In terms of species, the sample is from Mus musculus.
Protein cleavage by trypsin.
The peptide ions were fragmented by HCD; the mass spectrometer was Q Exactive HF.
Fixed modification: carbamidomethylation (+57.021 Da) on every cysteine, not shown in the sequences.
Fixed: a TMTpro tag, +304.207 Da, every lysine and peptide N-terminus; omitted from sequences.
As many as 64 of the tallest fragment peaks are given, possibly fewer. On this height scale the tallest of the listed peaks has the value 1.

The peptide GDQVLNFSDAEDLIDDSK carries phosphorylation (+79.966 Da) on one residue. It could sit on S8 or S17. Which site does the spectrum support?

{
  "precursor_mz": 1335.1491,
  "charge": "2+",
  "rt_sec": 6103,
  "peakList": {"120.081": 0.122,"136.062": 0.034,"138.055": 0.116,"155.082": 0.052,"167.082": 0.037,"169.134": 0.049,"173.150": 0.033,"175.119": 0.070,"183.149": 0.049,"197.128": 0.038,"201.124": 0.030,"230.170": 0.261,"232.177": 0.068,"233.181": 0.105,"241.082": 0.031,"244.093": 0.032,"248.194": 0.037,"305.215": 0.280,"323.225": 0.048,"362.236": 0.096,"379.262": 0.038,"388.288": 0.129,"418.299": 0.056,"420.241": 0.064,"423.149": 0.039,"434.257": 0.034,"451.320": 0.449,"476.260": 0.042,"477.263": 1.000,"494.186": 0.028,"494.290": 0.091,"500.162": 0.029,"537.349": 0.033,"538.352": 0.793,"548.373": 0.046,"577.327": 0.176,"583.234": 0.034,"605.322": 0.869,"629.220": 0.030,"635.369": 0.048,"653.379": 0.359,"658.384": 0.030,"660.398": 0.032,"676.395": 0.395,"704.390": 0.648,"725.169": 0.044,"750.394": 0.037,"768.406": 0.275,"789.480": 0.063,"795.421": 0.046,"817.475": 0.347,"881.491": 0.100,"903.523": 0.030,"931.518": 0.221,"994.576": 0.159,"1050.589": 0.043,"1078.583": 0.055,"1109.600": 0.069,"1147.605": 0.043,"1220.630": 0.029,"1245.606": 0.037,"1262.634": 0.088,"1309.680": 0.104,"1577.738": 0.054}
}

Fits S8, not S17: y2 at 538.352, y3 at 653.379 and y4 at 768.406. Result: site S8, GDQVLNFS(+79.97)DAEDLIDDSK.

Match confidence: near certain, 99%
Ions assigned: Imm-F 120.08, int. DQ 244.09, whole tag 305.22, b1 362.24, y1 451.32, b2 477.26, y2 538.35, a3 577.33, b3 605.32, y3-18 635.37, y3 653.38, a4 676.40, b4 704.39, y4-18 750.39, y4 768.41, a5 789.48, b5 817.48, y5 881.49, a6 903.52, b6 931.52, y6 994.58, a7 1050.59, b7 1078.58, y7 1109.60, b8-98 1147.61, y8-18 1220.63, b9-98 1262.63, y9 1309.68, b12-98 1577.74